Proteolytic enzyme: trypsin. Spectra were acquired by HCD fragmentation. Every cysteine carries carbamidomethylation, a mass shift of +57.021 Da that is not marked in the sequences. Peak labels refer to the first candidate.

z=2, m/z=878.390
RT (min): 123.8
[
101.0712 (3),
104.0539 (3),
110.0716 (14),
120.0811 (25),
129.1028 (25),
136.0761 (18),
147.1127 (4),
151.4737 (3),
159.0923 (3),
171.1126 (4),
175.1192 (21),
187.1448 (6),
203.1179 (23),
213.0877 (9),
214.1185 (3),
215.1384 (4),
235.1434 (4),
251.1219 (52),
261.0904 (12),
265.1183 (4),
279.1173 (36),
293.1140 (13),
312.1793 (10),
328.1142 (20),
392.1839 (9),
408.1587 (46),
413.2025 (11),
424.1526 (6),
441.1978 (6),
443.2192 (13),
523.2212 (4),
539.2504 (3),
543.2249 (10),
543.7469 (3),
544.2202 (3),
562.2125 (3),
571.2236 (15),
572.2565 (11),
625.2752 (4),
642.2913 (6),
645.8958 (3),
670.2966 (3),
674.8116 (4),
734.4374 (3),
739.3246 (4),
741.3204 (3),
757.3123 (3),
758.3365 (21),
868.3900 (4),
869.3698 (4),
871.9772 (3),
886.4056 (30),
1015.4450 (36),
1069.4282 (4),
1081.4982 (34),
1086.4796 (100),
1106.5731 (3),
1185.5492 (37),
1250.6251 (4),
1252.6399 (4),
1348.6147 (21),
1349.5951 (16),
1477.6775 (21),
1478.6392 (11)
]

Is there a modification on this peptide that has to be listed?
No, there is none to report.

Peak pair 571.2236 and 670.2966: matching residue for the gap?
It works out to 99.0730, which fits valine (V) (residue mass 99.0684).

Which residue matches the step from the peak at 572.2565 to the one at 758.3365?
The residue matching the gap of 186.0800 is tryptophan (W), residue mass 186.0793.

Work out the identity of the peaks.
175.1192 y1 +R, 312.1793 y2 +H, 443.2192 y3 +M, 572.2565 y4 +E, 758.3365 y5 +W, 886.4056 y6 +Q, 1015.4450 y7 +E, 1086.4796 y8 +A, 543.7469 y8++, 1185.5492 y9 +V, 1348.6147 y10 +Y, 674.8116 y10++, 739.3246 y11++ +E, 279.1173 b2 +FM, 408.1587 b3 +E, 571.2236 b4 +Y, 670.2966 b5 +V, 741.3204 b6 +A, 868.3900 y6-H2O, 251.1219 a2, 543.2249 a4, 171.1126 int. VA, 261.0904 int. ME, 265.1183 int. EY-CO, 293.1140 int. EY, 392.1839 int. EYV, 424.1526 int. MEY, 523.2212 int. MEYV, 101.0712 immonium Q, 104.0539 immonium M, 110.0716 immonium H, 120.0811 immonium F, 136.0761 immonium Y, 159.0923 immonium W

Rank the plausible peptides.
FMEYVAEQWEMHR (firm, 99%)

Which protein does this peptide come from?
Protein regulator of cytokinesis 1 (PRC1, O43663), residues 428 to 440.

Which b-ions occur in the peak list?
b2, b3, b4, b5 and b6.

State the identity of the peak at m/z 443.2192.
m/z 443.2192 corresponds to y3, i.e. the last 3 residues (MHR), charge 1+.

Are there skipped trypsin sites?
It has none.